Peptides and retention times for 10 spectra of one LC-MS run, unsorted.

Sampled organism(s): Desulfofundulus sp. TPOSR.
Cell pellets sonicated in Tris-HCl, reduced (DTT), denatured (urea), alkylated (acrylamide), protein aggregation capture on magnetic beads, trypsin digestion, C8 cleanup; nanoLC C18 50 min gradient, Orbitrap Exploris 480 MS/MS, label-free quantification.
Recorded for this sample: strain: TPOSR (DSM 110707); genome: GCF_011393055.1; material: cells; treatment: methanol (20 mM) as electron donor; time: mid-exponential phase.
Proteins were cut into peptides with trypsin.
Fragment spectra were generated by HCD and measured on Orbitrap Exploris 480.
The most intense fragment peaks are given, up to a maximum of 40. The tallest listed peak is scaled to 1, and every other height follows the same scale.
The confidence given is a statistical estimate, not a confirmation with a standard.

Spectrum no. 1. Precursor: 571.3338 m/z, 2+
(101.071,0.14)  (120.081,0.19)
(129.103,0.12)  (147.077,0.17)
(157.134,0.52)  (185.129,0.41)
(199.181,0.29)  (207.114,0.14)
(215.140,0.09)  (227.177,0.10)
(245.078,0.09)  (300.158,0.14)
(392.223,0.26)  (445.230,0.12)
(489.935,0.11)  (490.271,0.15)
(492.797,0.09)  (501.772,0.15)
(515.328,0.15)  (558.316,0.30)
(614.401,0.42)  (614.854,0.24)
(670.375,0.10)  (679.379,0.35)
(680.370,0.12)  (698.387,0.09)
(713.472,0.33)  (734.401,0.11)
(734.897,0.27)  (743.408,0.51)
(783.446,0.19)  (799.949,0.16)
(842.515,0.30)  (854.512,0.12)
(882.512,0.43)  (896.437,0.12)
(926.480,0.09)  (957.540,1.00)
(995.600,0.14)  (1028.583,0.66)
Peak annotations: 957.540: y9; 1028.583: y10; 157.134: a2; 882.512: b8; 614.401: y6; 185.129: b2; 713.472: y7; 842.515: y8; 392.223: b7 2+; 783.446: b7; 147.077: y2; 515.328: y5; 995.600: b9; 300.158: b3; 854.512: a8; 245.078: int. DE
Interpretation: IADEVVRVIAG - almost certain, 99%
Recorded at 28.7 min

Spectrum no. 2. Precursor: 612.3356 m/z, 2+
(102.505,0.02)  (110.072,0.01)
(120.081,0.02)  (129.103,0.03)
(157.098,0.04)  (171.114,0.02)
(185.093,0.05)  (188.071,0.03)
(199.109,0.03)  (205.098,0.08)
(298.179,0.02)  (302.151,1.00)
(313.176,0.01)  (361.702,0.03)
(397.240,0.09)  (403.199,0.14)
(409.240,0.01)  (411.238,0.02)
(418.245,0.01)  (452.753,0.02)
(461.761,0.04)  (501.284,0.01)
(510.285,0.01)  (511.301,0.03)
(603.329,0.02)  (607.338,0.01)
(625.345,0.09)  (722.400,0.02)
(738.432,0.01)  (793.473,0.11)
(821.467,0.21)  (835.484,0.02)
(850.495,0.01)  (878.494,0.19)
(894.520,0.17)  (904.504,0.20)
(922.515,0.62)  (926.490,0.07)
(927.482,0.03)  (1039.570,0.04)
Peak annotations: 302.151: y2; 922.515: b9; 821.467: b8; 904.504: b9-H2O; 894.520: a9; 403.199: y3; 793.473: a8; 625.345: b6; 205.098: y1; 926.490: y8; 185.093: b2; 157.098: a2; 461.761: b9 2+; 1039.570: y9; 511.301: b5; 199.109: int. TP; 361.702: b7 2+; 411.238: b8 2+; 603.329: prec-H2O 2+; 452.753: b9-H2O 2+; 298.179: b3; 171.114: int. IG; 722.400: b7; 510.285: b10 2+; 607.338: b6-H2O; 313.176: b6 2+; 501.284: b10-H2O 2+
Interpretation: SPIGRNPVTPW - almost certain, 99%
Recorded at 27.2 min

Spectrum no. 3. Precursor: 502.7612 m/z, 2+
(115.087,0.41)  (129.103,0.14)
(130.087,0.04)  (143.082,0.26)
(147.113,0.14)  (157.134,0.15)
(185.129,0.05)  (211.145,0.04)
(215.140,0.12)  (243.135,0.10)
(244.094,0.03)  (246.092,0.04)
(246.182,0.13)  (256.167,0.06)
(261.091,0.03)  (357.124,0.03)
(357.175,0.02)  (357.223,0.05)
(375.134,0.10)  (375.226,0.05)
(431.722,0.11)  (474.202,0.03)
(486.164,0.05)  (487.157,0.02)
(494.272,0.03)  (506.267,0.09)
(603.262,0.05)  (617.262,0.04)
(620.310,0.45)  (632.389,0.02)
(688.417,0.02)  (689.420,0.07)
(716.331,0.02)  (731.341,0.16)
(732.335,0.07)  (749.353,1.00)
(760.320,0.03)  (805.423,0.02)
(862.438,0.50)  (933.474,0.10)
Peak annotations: 749.353: y6; 862.438: y7; 620.310: y5; 115.087: a2; 143.082: b2; 731.341: y6-H2O; 157.134: int. AI-CO; 129.103: y1-H2O; 147.113: y1; 246.182: y2; 215.140: int. IE-CO; 431.722: y7 2+; 933.474: y8; 243.135: int. IE; 375.134: int. ENM; 506.267: y4; 256.167: b3; 185.129: int. AI; 375.226: y3; 130.087: y1-NH3; 246.092: int. NM; 357.124: int. ENM-H2O; 261.091: int. ME; 474.202: int. NMEV; 244.094: int. EN
Interpretation: AAIENMEVK - almost certain, 99%
Recorded at 15.9 min

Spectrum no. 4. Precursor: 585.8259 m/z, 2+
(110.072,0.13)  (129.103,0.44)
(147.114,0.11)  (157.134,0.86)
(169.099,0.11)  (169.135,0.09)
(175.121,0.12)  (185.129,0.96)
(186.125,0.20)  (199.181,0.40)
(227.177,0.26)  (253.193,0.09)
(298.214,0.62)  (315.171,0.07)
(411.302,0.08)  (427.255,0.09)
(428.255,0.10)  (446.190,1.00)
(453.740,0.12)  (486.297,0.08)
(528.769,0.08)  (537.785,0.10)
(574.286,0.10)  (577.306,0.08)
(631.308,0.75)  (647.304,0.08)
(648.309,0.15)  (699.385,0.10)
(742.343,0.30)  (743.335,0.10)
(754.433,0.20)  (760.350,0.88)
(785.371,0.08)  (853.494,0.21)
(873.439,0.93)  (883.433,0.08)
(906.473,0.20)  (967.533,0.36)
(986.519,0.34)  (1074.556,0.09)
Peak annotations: 446.190: y5; 185.129: b2; 873.439: y9; 760.350: y8; 157.134: a2; 631.308: y7; 298.214: b3; 199.181: int. II-CO; 986.519: y10; 742.343: y8-H2O; 227.177: int. II; 186.125: int. GK; 169.099: int. PA; 574.286: y6; 428.255: int. LEGK; 577.306: prec-NH3 2+; 411.302: b4
Interpretation: AIILEGKPAGSD - almost certain, 99%
Recorded at 18.3 min

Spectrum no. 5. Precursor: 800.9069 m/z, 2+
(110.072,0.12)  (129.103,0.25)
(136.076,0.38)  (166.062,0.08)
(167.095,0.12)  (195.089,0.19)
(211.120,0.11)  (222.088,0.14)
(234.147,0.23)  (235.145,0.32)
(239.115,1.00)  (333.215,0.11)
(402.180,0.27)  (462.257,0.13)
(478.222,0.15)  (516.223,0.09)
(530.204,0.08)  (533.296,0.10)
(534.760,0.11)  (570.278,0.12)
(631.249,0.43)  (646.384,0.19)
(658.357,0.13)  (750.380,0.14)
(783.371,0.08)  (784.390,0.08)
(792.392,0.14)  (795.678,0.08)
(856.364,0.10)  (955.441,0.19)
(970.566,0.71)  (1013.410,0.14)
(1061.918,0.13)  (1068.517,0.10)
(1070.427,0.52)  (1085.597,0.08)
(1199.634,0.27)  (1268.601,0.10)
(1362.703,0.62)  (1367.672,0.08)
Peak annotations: 239.115: b2; 970.566: y9; 1362.703: y12; 631.249: b5; 136.076: imm(Y); 402.180: b3; 1199.634: y11; 129.103: y1-H2O; 234.147: y2; 955.441: b8; 646.384: y6; 478.222: b8 2+; 750.380: y13 2+; 792.392: prec-NH3 2+; 462.257: y4; 110.072: imm(H); 570.278: b10 2+; 211.120: a2; 333.215: y3; 534.760: b9 2+; 1268.601: b11; 856.364: b7; 533.296: y5; 1068.517: b9; 516.223: b4; 1085.597: y10; 530.204: int. HYND; 1367.672: b12
Interpretation: THYNDPQVLAEVSK - almost certain, 99%
Recorded at 19.8 min

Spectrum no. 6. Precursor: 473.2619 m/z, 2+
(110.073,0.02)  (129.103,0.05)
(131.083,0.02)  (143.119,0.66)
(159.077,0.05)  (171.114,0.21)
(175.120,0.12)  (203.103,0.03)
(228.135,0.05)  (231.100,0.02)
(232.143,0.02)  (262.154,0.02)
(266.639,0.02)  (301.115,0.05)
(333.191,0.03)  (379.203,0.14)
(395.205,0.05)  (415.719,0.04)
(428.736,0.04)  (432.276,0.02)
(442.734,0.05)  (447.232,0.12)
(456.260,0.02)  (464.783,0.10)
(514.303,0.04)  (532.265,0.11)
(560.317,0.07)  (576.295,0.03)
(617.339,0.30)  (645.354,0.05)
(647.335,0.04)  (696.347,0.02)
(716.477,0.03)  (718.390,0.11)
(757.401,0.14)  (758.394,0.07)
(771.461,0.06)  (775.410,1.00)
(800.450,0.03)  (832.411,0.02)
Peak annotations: 775.410: y8; 143.119: a2; 617.339: y6; 171.114: b2; 757.401: y8-H2O; 379.203: y8-H2O 2+; 447.232: y4; 175.120: y1; 718.390: y7; 560.317: y5; 159.077: int. GT; 228.135: b3; 428.736: y9-H2O 2+; 333.191: y3; 131.083: int. GT-CO; 262.154: y2
Interpretation: AVGTGLNASR - almost certain, 99%
Recorded at 10.3 min

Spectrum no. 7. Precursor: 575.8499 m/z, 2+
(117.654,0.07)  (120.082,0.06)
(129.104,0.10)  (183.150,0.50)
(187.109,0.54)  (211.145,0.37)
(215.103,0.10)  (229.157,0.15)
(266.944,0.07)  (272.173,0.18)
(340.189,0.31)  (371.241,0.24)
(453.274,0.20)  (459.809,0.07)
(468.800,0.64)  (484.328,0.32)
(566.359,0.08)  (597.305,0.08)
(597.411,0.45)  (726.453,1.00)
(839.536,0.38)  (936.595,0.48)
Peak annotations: 726.453: y6; 468.800: y8 2+; 187.109: a2; 183.150: int. PL-CO; 936.595: y8; 597.411: y5; 839.536: y7; 211.145: int. PL; 484.328: y4; 340.189: int. PLE; 371.241: y3; 453.274: int. PLEL; 272.173: y2; 215.103: b2; 566.359: int. PLELI
Interpretation: DVPLELIVPR - almost certain, 99%
Recorded at 38.0 min

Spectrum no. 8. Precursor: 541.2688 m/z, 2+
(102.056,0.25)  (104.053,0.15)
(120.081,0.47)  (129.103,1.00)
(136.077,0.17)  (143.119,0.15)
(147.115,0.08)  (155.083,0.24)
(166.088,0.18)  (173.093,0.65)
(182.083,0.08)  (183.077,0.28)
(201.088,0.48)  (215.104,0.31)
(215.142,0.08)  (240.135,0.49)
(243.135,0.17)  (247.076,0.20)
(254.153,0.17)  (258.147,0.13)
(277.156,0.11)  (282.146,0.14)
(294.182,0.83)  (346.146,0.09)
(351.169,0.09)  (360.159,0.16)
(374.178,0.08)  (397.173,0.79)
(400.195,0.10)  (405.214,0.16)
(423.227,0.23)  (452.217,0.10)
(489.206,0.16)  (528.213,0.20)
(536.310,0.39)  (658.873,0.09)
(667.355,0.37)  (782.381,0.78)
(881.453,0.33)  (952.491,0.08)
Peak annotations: 294.182: y2; 397.173: b4-H2O; 782.381: y6; 173.093: a2; 240.135: int. EK-H2O; 201.088: b2; 120.081: imm(F); 536.310: y4; 667.355: y5; 881.453: y7; 215.104: int. VD; 183.077: b2-H2O; 102.056: a1; 423.227: y3; 247.076: int. DM; 528.213: b5-H2O; 166.088: y1; 243.135: int. LE; 489.206: int. DMLE; 360.159: int. DML; 405.214: y3-H2O; 104.053: imm(M); 282.146: b3-H2O; 258.147: int. EK; 277.156: y2-NH3; 346.146: int. VDM; 374.178: int. MLE; 215.142: int. LE-CO; 952.491: y8
Interpretation: EAVDMLEKF - almost certain, 99%
Recorded at 32.1 min

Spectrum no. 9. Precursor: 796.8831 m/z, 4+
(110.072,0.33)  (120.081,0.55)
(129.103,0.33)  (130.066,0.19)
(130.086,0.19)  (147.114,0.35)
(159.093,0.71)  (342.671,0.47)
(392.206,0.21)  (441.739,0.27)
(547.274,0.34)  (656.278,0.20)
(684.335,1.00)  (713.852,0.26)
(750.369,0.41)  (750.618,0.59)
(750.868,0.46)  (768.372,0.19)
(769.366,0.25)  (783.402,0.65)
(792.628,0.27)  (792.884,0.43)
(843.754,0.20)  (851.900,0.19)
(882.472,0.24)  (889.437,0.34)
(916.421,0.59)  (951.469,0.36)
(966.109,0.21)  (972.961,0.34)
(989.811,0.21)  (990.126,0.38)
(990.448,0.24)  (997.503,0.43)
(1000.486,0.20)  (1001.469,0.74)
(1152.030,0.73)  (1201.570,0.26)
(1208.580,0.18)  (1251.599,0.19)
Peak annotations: 684.335: y6; 1001.469: b18 2+; 1152.030: b20 2+; 159.093: imm(W); 783.402: y7; 750.618: y26 4+ isotope; 916.421: b16 2+; 120.081: imm(F); 342.671: y6 2+; 750.868: y26 4+ 2nd isotope; 997.503: y9; 792.884: prec-NH3 4+ isotope; 750.369: y26 4+; 147.114: y1; 889.437: y23 3+; 972.961: b17 2+; 547.274: y5; 129.103: y1-H2O; 110.072: imm(H); 792.628: prec-NH3 4+; 441.739: y8 2+; 1201.570: b21 2+; 769.366: b7; 882.472: y8; 966.109: b25 3+; 392.206: y7 2+; 656.278: b6; 843.754: y22 3+; 851.900: b15 2+; 130.086: y1-NH3; 1208.580: y21 2+
Interpretation: DAFGQHIASIERFDDELGWDVVHEEAAK - almost certain, 99%
Recorded at 42.1 min

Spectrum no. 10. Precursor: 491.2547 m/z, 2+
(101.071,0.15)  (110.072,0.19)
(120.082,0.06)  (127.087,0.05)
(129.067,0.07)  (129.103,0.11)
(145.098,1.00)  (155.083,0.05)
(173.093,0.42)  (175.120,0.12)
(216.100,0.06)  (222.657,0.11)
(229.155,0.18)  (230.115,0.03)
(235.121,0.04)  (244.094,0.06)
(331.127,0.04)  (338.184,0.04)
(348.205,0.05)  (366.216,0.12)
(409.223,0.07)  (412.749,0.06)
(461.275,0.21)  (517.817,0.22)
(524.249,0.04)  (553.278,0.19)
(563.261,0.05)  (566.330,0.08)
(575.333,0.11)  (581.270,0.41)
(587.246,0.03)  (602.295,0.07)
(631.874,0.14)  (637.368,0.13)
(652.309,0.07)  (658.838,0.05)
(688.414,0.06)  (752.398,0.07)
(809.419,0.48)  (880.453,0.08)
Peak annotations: 145.098: a2; 809.419: y8; 173.093: b2; 110.072: imm(H); 229.155: y2; 101.071: int. AG-CO; 637.368: y6; 366.216: y3; 880.453: y9; 566.330: y5; 409.223: int. ASLH; 129.067: int. AG; 752.398: y7; 244.094: int. AGD; 155.083: b2-H2O; 348.205: y3-H2O; 338.184: int. SLH; 235.121: int. HP; 331.127: int. GDAS; 230.115: b3
Interpretation: TAGDASLHPL - almost certain, 99%
Recorded at 18.5 min